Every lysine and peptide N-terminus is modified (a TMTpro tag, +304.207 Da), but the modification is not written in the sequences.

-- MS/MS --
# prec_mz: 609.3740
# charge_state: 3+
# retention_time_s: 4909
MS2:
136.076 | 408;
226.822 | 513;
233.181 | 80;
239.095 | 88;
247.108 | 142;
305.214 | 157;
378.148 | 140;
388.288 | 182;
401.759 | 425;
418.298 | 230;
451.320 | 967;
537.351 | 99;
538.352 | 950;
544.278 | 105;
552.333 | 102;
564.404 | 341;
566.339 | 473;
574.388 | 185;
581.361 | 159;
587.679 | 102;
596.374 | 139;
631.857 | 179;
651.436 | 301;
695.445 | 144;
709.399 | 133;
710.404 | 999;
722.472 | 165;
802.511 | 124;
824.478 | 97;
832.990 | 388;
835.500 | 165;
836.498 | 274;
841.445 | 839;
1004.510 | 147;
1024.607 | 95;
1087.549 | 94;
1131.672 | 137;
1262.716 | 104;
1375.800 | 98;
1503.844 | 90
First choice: RIIDSLEMLK (prob. 99%)
Chemical formula: C69[13C]14H146N16[15N]4O22S
Cleavages seen: 4 of 9
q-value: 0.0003
Source protein: Propionyl-CoA carboxylase beta chain (pccB, Q6MGR4)
Protein positions: 497-506
Protein's organism: Bdellovibrio bacteriovorus
Measured neutral mass: 1825.100 Da
Residues the ladder does not order: R1-D4, S5-E7
Ion assignments: 305.214 cleaved tag, 401.759 b4++, 451.320 y1, 564.404 y2, 566.339 b7++, 631.857 b8++, 695.445 y3, 802.511 b4, 1024.607 y6, 1131.672 b7, 1262.716 b8, 1375.800 b9
Apparently also in the isolation window: IYEMYTAISK [z=3] - 538.352 y2, 581.361 b2, 651.436 y3, 710.404 b3, 722.472 y4, 841.445 b4, 1004.510 b5

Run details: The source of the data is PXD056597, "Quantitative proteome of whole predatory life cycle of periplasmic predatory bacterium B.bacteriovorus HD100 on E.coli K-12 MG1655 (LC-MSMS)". The sample originates from Bdellovibrio bacteriovorus HD100. Sample details: strain: HD100 and K-12 MG1655; material: cell pellet; genotype: wild type; medium: Ca/HEPES buffer. Proteins were digested with trypsin. Data acquired on Orbitrap Fusion Lumos.